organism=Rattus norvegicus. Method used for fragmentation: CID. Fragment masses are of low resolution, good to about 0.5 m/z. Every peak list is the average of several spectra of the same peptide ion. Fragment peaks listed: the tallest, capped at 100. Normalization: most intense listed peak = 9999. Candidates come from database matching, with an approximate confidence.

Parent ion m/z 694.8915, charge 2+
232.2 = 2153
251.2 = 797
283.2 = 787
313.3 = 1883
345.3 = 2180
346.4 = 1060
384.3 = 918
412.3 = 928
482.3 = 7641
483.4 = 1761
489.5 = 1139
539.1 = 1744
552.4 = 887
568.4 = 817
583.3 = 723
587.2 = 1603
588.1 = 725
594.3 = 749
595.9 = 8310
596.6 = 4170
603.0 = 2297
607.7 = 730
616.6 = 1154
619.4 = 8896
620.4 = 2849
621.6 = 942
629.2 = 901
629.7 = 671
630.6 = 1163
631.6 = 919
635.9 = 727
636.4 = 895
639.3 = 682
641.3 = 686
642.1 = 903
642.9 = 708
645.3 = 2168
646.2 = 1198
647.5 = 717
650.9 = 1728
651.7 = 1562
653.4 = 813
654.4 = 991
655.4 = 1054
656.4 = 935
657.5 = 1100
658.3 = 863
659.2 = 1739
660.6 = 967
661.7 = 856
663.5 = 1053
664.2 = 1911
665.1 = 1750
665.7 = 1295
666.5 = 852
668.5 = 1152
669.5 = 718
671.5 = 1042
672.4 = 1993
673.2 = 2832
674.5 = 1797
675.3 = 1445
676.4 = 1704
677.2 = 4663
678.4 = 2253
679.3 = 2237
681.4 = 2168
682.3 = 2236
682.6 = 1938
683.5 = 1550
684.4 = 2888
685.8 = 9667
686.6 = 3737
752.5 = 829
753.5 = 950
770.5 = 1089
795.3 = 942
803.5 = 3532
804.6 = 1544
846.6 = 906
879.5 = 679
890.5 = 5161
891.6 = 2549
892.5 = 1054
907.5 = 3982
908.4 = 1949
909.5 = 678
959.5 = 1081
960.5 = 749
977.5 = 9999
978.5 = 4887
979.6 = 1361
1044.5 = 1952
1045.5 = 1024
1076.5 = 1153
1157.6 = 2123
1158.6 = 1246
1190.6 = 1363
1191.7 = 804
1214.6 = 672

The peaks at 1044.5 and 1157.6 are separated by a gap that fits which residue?
A gap of 113.1 fits leucine or isoleucine (L/I), residue mass 113.1.

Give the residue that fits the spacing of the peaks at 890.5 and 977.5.
The gap comes to 87.0. The residue that fits is serine (S), residue mass 87.0.

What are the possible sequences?
VVNVSSLAHHLGR (confidence 99%)

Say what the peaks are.
232.2 y2+ | 313.3 b3+ | 345.3 y3+ | 384.3 a4+ | 412.3 b4+ | 482.3 y4+ | 483.4 y4+ iso1 | 489.5 y9++ | 568.4 b6-H2O+ | 595.9 y11++ | 619.4 y5+ | 620.4 y5+ iso1 | 681.4 b7-H2O+ | 685.8 precursor-H2O++ | 752.5 b8-H2O+ | 770.5 b8+ | 803.5 y7+ | 804.6 y7+ iso1 | 879.5 a9+ | 890.5 y8+ | 891.6 y8+ iso1 | 907.5 b9+ | 908.4 b9+ iso1 | 959.5 y9-H2O+ | 977.5 y9+ | 978.5 y9+ iso1 | 1044.5 b10+ | 1045.5 b10+ iso1 | 1076.5 y10+ | 1157.6 b11+ | 1158.6 b11+ iso1 | 1190.6 y11+ | 1191.7 y11+ iso1 | 1214.6 b12+

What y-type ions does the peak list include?
y2, y3, y4, y5, y7, y8, y9, y10 and y11.

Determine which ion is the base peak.
m/z 977.5 = y9+; the last 9 residues (SSLAHHLGR), charge 1+.

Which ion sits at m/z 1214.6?
The annotation at m/z 1214.6 is b12+, which stands for the first 12 residues (VVNVSSLAHHLG), charge 1+.

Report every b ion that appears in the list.
b3, b4, b8, b9, b10, b11 and b12.